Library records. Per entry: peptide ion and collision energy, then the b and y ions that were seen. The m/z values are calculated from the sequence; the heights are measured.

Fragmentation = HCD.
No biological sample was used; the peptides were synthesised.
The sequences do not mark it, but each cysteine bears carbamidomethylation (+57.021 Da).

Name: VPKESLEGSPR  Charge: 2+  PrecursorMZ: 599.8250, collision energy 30
* (175.119,1) = y1
* (197.128,7) = b2
* (272.172,2) = y2
* (325.223,4) = b3
* (359.204,1) = y3
* (416.225,8) = y4
* (454.266,5) = b4
* (501.764,25) = y9^2+
* (541.298,5) = b5
* (545.268,7) = y5
* (550.291,100) = y10^2+
* (654.382,1) = b6
* (658.352,5) = y6
* (745.384,21) = y7
* (783.425,2) = b7
* (874.427,31) = y8
* (927.478,1) = b9
* (1002.521,21) = y9
* (1099.574,5) = y10

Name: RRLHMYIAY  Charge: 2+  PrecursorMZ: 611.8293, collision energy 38
* (182.081,33) = y1
* (253.118,14) = y2
* (282.180,17) = b4^2+
* (313.210,5) = b2
* (347.700,39) = b5^2+
* (426.294,3) = b3
* (429.232,100) = b6^2+
* (485.774,34) = b7^2+
* (521.292,16) = b8^2+
* (563.352,8) = b4
* (694.393,9) = b5
* (857.456,9) = b6

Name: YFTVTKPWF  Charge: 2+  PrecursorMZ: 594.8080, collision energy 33
* (166.086,42) = y1
* (311.139,40) = b2
* (352.166,13) = y2
* (412.187,13) = b3
* (449.218,100) = y3
* (577.313,23) = y4
* (678.361,34) = y5
* (777.429,23) = y6
* (878.477,57) = y7
* (1023.530,6) = b8
* (1025.546,6) = y8

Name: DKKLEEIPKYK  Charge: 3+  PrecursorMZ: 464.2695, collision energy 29
* (147.113,13) = y1
* (244.129,6) = b2
* (268.166,32) = y4^2+
* (307.679,2) = b5^2+
* (310.176,17) = y2
* (324.708,8) = y5^2+
* (372.200,8) = b6^2+
* (428.742,18) = b7^2+
* (438.271,4) = y3
* (453.750,1) = y7^2+
* (510.292,7) = y8^2+
* (535.324,100) = y4
* (541.316,3) = b9^2+
* (574.340,29) = y9^2+
* (614.351,6) = b5
* (622.848,5) = b10^2+
* (638.387,2) = y10^2+
* (648.408,4) = y5
* (743.393,21) = b6
* (777.451,4) = y6
* (856.477,8) = b7
* (906.493,2) = y7
* (1019.577,1) = y8

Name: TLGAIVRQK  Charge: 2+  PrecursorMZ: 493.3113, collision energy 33
* (147.113,7) = y1
* (215.139,16) = b2
* (272.160,9) = b3
* (275.171,1) = y2
* (322.216,2) = y5^2+
* (343.198,4) = b4
* (357.735,2) = y6^2+
* (386.245,14) = y7^2+
* (431.272,4) = y3
* (442.787,8) = y8^2+
* (530.341,14) = y4
* (643.425,17) = y5
* (711.451,1) = b7
* (714.462,9) = y6
* (771.484,100) = y7
* (839.510,1) = b8
* (884.568,2) = y8

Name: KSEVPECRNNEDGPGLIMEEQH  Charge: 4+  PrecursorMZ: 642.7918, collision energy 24
* (156.077,22) = y1
* (337.134,15) = y5^2+
* (393.676,15) = y6^2+
* (413.178,7) = y3
* (527.255,11) = y9^2+
* (542.221,26) = y4
* (557.246,7) = b15^3+
* (594.941,7) = b16^3+
* (673.261,78) = y5
* (729.818,7) = b12^2+
* (758.328,26) = b13^2+
* (786.345,26) = y6
* (835.365,85) = b15^2+
* (891.907,100) = b16^2+
* (899.429,4) = y7
* (948.449,26) = b17^2+

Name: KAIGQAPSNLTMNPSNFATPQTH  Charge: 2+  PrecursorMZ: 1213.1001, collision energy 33
* (156.077,21) = y1
* (200.139,2) = b2
* (257.124,39) = y2
* (313.223,6) = b3
* (370.245,1) = b4
* (385.183,3) = y3
* (482.236,100) = y4
* (498.303,7) = b5
* (569.341,29) = b6
* (583.283,18) = y5
* (654.321,6) = y6
* (666.393,2) = b7
* (753.425,2) = b8
* (801.389,5) = y7
* (867.468,3) = b9
* (886.443,1) = b17^2+
* (915.432,3) = y8
* (928.933,1) = y17^2+
* (980.552,4) = b10
* (1002.464,2) = y9
* (1099.517,13) = y10
* (1212.641,3) = b12
* (1326.683,6) = b13
* (1344.600,1) = y12
* (1445.648,1) = y13

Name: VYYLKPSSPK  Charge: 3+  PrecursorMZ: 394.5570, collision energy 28
* (147.113,5) = y1
* (244.166,22) = y2
* (258.145,5) = y5^2+
* (263.139,16) = b2
* (322.192,13) = y6^2+
* (331.198,8) = y3
* (378.734,9) = y7^2+
* (418.230,5) = y4
* (426.202,3) = b3
* (460.266,77) = y8^2+
* (515.282,100) = y5
* (541.798,65) = y9^2+
* (643.377,58) = y6
* (756.461,41) = y7
* (919.525,6) = y8